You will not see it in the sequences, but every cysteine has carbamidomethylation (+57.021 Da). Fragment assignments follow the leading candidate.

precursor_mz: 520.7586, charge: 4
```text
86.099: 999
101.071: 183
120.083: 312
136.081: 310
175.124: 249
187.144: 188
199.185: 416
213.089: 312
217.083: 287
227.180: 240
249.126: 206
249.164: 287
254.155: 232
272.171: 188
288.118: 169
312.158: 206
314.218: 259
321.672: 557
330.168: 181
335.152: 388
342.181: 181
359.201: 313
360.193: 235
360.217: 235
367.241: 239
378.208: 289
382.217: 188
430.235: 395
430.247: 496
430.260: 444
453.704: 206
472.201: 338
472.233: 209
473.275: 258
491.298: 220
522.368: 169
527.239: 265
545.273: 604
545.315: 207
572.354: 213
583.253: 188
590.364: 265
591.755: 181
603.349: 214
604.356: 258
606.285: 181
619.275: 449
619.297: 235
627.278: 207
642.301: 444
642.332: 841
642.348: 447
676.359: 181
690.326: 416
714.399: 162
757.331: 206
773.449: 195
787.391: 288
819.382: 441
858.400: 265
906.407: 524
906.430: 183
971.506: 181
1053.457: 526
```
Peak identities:
86.099,imm L/I
1053.457,y8
906.407,y7
619.275,y4
690.326,y5
199.185,a2
335.152,y2
472.201,y3
120.083,imm F
527.239,y8 2+
227.180,b2
367.241,b4-H2O
627.278,y10 2+
453.704,y7 2+
583.253,y9-NH3 2+
101.071,imm Q
591.755,y9 2+
Putative IDs:
  IIGTLQNSAEFSEAFHCR [90%]
Modifications: only the fixed ones
Elemental formula: C90H138N26O29S
Monoisotopic mass: 2078.9844 Da
Mass error: +10.0 ppm
Share of listed intensity explained: 31%
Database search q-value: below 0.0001
Protein match: Neprilysin (MME, P08473)
Position in protein: 719-736

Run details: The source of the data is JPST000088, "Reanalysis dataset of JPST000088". The sample was sourced from Homo sapiens. Raw data were re-searched with three search engines and a combined score under target-decoy FDR control. Runs are repeated analyses of the same fibroblast line, with no experimental groups. The proteins had been digested by trypsin. Spectra from TripleTOF 5600.